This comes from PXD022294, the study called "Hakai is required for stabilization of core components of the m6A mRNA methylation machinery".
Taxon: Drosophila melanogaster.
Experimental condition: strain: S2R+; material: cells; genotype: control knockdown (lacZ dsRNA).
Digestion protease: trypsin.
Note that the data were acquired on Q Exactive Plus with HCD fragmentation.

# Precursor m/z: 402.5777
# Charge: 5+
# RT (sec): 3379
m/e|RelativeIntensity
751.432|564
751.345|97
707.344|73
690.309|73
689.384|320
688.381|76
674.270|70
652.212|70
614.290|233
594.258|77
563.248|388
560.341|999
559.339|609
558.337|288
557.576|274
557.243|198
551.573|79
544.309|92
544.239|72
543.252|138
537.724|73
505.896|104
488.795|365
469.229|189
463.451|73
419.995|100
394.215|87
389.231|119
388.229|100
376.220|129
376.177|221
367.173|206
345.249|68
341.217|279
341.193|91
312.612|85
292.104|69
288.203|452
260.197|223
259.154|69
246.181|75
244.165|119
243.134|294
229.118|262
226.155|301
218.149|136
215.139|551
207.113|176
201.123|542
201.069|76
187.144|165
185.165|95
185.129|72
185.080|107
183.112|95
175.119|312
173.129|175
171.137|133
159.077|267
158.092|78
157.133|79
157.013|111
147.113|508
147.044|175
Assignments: 147.113 -> y1 +K | 341.193 -> y3 +GH | 543.252 -> y5 +SD | 614.290 -> y6 +A | 751.345 -> y7 +H | 376.177 -> y7(2+) | 469.229 -> y9(2+) +SV | 505.896 -> y13(3+) | 544.239 -> y14(3+) +D | 563.248 -> y15(3+) +G | 159.077 -> b2 +SA | 367.173 -> y7-18(2+)
Assignment: SAYGDHNC[Nethylmaleimide]VSVHASDGHK
Probability correct: 99%
Also possible: nothing close
PTMs: N-ethylmaleimide on C8 | Formula: C83H121N27O30S | Bonds covered: 10 of 17 | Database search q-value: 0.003 | Organism: Drosophila melanogaster | Measured neutral mass: 2007.852 Da | Residues the ladder does not order: S1-A2, H6-V9, S10-V11, S14-D15, G16-H17